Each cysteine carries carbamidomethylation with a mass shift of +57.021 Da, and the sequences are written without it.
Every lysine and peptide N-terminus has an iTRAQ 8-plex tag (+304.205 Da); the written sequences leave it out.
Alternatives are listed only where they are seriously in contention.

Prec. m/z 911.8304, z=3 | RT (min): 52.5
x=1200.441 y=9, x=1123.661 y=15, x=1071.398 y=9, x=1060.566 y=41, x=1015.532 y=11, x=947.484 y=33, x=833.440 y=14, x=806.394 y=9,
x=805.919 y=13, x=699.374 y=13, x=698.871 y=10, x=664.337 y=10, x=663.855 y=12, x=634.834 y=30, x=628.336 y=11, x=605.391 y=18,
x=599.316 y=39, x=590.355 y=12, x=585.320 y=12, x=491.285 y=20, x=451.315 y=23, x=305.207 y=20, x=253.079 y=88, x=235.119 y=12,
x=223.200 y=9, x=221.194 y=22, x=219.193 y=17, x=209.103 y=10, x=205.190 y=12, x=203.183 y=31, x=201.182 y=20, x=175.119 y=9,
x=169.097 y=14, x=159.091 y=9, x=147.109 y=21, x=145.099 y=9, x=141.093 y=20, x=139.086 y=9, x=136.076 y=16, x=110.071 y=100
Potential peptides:
1. WVQDNIHALGGDPDKVTIF - 90%
Mods: only the fixed ones | Chemical formula: C111[13C]14H193N31[15N]2O35 | Matched intensity: 41% | Bond coverage: 8 of 18 | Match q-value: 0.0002 | Cleavage: one end was not made by the enzyme
Ions assigned: Imm-H = 110.071 | Imm-W = 159.091 | internal-HA = 209.103 | b1 = 491.285 | b2 = 590.355 | b7^2+ = 599.316 | b8^2+ = 634.834 | b12^2+ = 805.919 | b4 = 833.440 | b5 = 947.484 | b6 = 1060.566 | y7 = 1123.661

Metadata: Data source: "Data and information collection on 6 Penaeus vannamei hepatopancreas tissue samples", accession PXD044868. organism=Penaeus vannamei. Conditions of this sample: material: hepatopancreas; treatment: white spot syndrome virus infection; time: 12 h post infection. The digest was prepared with trypsin. Acquired on Q Exactive HF.